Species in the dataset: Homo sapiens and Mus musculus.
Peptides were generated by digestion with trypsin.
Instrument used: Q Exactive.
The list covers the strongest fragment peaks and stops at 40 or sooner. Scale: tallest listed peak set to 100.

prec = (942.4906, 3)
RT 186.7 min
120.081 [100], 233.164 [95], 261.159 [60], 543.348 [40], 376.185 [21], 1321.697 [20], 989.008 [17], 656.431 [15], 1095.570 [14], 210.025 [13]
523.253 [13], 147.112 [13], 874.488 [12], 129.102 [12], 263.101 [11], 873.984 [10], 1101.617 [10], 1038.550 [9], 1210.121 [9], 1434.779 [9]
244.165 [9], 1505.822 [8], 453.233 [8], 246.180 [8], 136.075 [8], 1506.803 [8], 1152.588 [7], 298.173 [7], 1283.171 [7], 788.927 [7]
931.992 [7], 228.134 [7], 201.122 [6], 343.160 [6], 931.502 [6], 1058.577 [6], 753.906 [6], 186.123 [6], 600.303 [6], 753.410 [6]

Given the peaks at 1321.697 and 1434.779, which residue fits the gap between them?
Subtraction gives 113.082, which matches the residue mass of leucine or isoleucine (L/I) (113.084).

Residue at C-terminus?
K, lysine.

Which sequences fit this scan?
FLFDLNVDDGLAALGYSKDDIPSLVK [firm]

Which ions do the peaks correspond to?
120.081 imm F; 129.102 y1-H2O; 136.075 imm Y; 147.112 y1; 201.122 int SL; 228.134 int LN; 233.164 a2; 246.180 y2; 261.159 b2; 263.101 int FD; 298.173 int IPS; 343.160 int DLN; 376.185 int LFD; 523.253 b4; 543.348 y5; 656.431 y6; 753.410 y14++; 753.906 y14++ 13C; 788.927 y15++; 873.984 y17++; 874.488 y17++ 13C; 931.502 y18++; 989.008 y19++; 1038.550 y20++; 1095.570 y21++; 1101.617 y10; 1321.697 y12; 1434.779 y13; 1505.822 y14